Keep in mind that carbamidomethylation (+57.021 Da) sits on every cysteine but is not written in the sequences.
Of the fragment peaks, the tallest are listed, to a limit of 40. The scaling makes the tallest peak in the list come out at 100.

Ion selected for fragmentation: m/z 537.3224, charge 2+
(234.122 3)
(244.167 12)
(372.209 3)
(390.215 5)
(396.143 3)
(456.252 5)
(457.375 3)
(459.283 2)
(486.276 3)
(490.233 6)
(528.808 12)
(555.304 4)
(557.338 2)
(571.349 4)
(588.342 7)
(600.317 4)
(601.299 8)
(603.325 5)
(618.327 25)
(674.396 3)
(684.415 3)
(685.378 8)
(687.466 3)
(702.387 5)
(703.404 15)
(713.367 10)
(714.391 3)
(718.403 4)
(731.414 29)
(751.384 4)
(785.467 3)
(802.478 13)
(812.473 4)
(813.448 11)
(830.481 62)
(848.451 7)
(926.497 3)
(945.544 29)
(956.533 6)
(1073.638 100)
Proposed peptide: KNFLDLVPK (99%)
Modifications: none
Cleavages seen: 6 of 8
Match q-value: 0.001
Neutral mass: 1072.630 Da
Residues the ladder does not order: N2-F3, P8-K9
Explained peaks:
244.167,y2
372.209,b3-H2O
390.215,b3
486.276,b4-NH3
490.233,internal NFLD
528.808,parent-NH3^2+
571.349,y5
600.317,b5-H2O
601.299,b5-NH3
618.327,b5
714.391,b6-NH3
731.414,b6
812.473,b7-H2O
813.448,b7-NH3
830.481,b7
945.544,y8
1073.638,parent

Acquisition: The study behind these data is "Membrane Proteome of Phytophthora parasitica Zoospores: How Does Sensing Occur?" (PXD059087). The biological material was derived from Phytophthora nicotianae. The sample: material: zoospore flagella membrane fraction; time: zoospore stage; medium: V8 liquid medium, then 2% water agar for 7 days, zoospores released in water; extract: membrane-enriched (Mem-PER), SDS-PAGE gel band in-gel tryptic digest. Proteolysis was carried out with trypsin. The mass spectrometer was timsTOF Pro.